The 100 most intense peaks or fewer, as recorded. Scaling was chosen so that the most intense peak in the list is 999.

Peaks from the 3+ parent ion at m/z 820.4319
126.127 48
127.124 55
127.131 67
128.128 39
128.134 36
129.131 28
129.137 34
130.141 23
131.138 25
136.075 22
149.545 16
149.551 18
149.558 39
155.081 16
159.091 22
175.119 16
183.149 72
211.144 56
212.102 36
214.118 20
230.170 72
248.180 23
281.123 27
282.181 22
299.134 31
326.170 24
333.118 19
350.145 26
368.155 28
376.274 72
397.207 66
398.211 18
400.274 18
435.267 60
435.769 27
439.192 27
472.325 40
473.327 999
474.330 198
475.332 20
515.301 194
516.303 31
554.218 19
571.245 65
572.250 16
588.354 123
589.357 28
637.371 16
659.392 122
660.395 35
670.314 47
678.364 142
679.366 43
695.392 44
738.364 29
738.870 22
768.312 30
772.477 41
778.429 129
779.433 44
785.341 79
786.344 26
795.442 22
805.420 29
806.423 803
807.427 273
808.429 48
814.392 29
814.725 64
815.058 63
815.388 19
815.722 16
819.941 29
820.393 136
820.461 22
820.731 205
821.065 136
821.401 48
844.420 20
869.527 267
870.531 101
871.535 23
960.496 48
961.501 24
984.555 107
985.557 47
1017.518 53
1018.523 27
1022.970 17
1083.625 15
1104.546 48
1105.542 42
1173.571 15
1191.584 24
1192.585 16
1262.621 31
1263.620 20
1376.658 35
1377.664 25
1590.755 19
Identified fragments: 376.274 [y1], 473.327 [y2], 588.354 [y3], 659.392 [y4], 772.477 [y5], 869.527 [y6], 435.267 [y6(2+)], 984.555 [y7], 1083.625 [y8], 400.274 [b2], 515.301 [b3], 678.364 [b4], 806.423 [b5], 960.496 [b7], 1017.518 [b8], 1104.546 [b9], 1191.584 [b10], 1262.621 [b11], 1376.658 [b12], 1590.755 [b14], 1173.571 [b10-H2O], 778.429 [a5], 155.081 [int(PG)], 183.149 [int(PL-CO)], 211.144 [int(PL)], 212.102 [int(PGG)], 214.118 [int(NV)], 282.181 [int(PLA)], 299.134 [int(PGGS)], 326.170 [int(DPL)], 397.207 [int(DPLA)], 136.075 [Y immonium], 230.170 [tag ion], 126.127 [tag reporter], 127.124 [tag reporter], 127.131 [tag reporter], 128.128 [tag reporter], 128.134 [tag reporter], 129.131 [tag reporter], 129.137 [tag reporter], 130.141 [tag reporter], 131.138 [tag reporter], 398.211 [int(DPLA) 13C], 435.769 [y6(2+) 13C], 474.330 [y2 13C], 475.332 [y2 13C2], 516.303 [b3 13C], 589.357 [y3 13C], 660.395 [y4 13C], 679.366 [b4 13C], 779.433 [a5 13C], 807.427 [b5 13C], 808.429 [b5 13C2], 870.531 [y6 13C], 871.535 [y6 13C2], 961.501 [b7 13C], 985.557 [y7 13C], 1018.523 [b8 13C], 1105.542 [b9 13C], 1192.585 [b10 13C], 1263.620 [b11 13C], 1377.664 [b12 13C]
Putative peptide: [TMT6plex]-GLDYQPGGSSANVDPLADPK[TMT6plex] (confidence 99%)
Modified residues: a TMT 6/10/11-plex tag on the N-terminus and a TMT 6/10/11-plex tag on K20
Elemental formula: C102[13C]8H173N25[15N]2O36
Calculated monoisotopic mass: 2458.2746 Da
Precursor error: -0.3 ppm
Share of listed intensity explained: 77%
Cleavages seen: 17 of 19
Source protein: 1,3-beta-glucanosyltransferase (CTHT_0035460, G0S6S8)
Protein positions: 53-72
Measured neutral mass: 2458.274 Da
Order not shown by the fragments: G1-L2, P6-G7

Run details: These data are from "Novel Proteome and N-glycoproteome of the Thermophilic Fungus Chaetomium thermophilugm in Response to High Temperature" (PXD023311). Source organism: Thermochaetoides thermophila. Conditions of this sample: strain: CGMCC 3.17990; material: mycelium; medium: CCM medium; time: 3 days growth; temperature: 30, 50 and 55 °C mixed in one TMT set; fraction: 11. The proteins underwent trypsin digestion. The spectra come from Q Exactive Plus, and fragmentation was by HCD.